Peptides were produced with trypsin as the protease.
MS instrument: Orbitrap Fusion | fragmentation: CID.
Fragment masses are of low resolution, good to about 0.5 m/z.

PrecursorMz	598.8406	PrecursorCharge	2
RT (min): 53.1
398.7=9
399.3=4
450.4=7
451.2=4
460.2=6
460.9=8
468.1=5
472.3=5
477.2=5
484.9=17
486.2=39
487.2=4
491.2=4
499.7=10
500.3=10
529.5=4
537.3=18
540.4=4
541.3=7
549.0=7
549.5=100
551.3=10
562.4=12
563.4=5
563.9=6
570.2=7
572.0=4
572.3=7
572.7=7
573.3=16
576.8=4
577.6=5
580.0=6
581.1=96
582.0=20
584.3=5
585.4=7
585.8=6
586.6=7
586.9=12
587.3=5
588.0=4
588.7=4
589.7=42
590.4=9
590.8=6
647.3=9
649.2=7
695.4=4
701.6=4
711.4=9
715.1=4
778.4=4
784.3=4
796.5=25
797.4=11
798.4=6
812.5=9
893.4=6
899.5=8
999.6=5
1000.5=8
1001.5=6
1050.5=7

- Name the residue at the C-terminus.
  That is lysine (K).

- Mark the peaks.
  486.2 = y4; 585.4 = y5 +V; 812.5 = y7 +NL; 472.3 = y8^2 +M; 1000.5 = y9 +G; 549.5 = y10^2 +P; 711.4 = b7; 1050.5 = b10 +PIE; 584.3 = a6; 589.7 = precursor-H2O^2; 487.2 = y4+i; 1001.5 = y9+i

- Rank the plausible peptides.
  VPGMNLVPIEK [99%]